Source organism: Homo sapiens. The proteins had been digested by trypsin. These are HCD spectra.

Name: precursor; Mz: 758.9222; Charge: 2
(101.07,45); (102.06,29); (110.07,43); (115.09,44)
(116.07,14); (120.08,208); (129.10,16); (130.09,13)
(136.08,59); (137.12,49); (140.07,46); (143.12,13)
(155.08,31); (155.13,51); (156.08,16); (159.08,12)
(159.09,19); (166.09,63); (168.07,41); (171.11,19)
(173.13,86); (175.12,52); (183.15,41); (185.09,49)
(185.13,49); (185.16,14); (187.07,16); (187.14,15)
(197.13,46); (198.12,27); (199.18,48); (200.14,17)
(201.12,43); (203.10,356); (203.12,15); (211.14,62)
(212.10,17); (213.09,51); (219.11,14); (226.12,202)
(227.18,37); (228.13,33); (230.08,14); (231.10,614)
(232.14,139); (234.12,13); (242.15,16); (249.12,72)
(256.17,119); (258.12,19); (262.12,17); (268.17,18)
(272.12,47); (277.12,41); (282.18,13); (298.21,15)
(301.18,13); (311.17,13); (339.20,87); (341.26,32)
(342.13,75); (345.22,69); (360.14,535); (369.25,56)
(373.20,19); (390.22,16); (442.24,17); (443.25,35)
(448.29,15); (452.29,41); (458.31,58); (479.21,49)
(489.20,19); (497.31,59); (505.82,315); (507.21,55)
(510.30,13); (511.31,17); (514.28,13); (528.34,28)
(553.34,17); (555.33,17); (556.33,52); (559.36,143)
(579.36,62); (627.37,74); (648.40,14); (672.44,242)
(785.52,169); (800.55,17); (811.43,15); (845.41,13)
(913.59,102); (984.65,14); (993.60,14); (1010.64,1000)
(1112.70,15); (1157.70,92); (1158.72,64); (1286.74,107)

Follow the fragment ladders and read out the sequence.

The precursor sits at m/z 758.9222 with charge 2+, so the neutral mass is 1515.830 Da.

The y series is read from the C-terminus and starts from water plus a proton (19.018):
y1 175.12: +156.10 = R
y2 232.14: +57.02 = G
y3 345.22: +113.08 = L/I
y4 458.31: +113.09 = L/I
y5 559.36: +101.05 = T
y6 672.44: +113.08 = L/I
y7 785.52: +113.08 = L/I
y8 913.59: +128.07 = Q
y9 1010.64: +97.05 = P
y10 1157.70: +147.06 = F
y11 1286.74: +129.04 = E
Remaining mass between the last y ion and MH+: 230.10 = possibly E + T, or M + V

With a proton (1.007) as the starting point, the b ladder from the N-terminus reads:
b2 231.10: +230.09 = possibly E + T, or M + V
b3 360.14: +129.04 = E
b4 507.21: +147.07 = F
b ion 845.41: +338.20 = residues not identified by this step

Sequence with mass gaps: [230.09]EFPQLLTLLGR. Leu and Ile weigh the same, so both are written L.

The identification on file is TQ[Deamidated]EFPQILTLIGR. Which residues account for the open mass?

The gap of 230.09 is TQ[Deamidated], calculated 230.090.
The peptide's calculated mass is 1515.830 Da.

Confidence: very high
Explained peaks:
101.07: Q immonium
102.06: E immonium
120.08: F immonium
143.12: int IG-CO
171.11: int IG
175.12: y1
198.12: int PQ-CO
199.18: int IL-CO
203.10: a2
213.09: b2-H2O
226.12: int PQ
227.18: int IL
231.10: b2
232.14: y2
242.15: int QI
249.12: int EF-CO
277.12: int EF
339.20: int PQI
342.13: b3-H2O
345.22: y3
360.14: b3
448.29: y8-H2O(2+)
452.29: int PQIL
458.31: y4
479.21: a4
489.20: b4-H2O
497.31: y9-NH3(2+)
505.82: y9(2+)
507.21: b4
553.34: int PQILT
559.36: y5
579.36: y10(2+)
672.44: y6
785.52: y7
845.41: b7
913.59: y8
993.60: y9-NH3
1010.64: y9
1157.70: y10
1286.74: y11